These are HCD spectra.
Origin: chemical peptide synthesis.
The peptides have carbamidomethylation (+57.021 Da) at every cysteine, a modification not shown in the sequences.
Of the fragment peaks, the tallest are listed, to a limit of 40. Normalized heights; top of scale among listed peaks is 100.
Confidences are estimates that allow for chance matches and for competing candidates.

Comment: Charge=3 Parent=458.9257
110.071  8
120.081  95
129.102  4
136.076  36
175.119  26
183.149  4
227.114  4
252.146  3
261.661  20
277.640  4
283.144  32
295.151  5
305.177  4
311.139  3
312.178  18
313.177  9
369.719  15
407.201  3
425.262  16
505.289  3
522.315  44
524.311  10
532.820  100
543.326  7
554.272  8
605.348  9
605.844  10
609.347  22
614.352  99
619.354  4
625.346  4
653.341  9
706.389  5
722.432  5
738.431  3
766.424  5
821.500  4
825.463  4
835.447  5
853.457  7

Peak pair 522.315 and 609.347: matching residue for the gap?
Here the gap is 87.032, a match for serine (S) with its residue mass of 87.032.

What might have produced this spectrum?
FYSRVLSPLHR (99%)

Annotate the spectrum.
175.119: y1 +R
312.178: y2 +H
425.262: y3 +L
522.315: y4 +P
261.661: y4^2
609.347: y5 +S
305.177: y5^2
722.432: y6 +L
821.500: y7 +V
532.820: y9^2 +SR
614.352: y10^2 +Y
311.139: b2 +FY
554.272: b4 +SR
277.640: b4^2
653.341: b5 +V
766.424: b6 +L
853.457: b7 +S
295.151: y2-17
505.289: y4-17
524.311: y9-17^2
605.348: y10-18^2
605.844: y10-17^2
835.447: b7-18
283.144: a2
625.346: a5
738.431: a6
825.463: a7
407.201: internal YSR
110.071: imm. H
120.081: imm. F
136.076: imm. Y

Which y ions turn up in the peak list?
y1, y2, y3, y4, y5, y6, y7, y9 and y10.